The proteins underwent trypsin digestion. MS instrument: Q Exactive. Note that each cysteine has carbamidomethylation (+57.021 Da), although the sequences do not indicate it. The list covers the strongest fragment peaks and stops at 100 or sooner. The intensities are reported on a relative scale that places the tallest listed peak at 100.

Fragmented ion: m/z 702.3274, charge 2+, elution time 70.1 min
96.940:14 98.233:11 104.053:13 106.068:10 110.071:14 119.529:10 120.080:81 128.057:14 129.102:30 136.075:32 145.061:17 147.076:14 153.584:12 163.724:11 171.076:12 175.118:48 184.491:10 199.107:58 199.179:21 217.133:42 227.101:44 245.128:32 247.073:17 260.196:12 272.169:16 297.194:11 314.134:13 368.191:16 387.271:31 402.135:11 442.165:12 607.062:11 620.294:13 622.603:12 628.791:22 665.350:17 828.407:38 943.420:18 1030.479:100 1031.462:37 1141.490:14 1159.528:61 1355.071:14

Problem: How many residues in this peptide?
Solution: The peptide has 11 residues.

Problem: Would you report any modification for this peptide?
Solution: No, none to report.

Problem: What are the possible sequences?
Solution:
1) FPESDYYDVLR	99%

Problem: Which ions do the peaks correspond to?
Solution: imm. F (120.08), imm. Y (136.08), y1 (175.12), internal PE-CO (199.11), a2 (217.13), internal PE (227.10), b2 (245.13), internal PES (314.13), y3 (387.27), y10++ (628.79), y5 (665.35), y8 (1030.48), y9 (1159.53)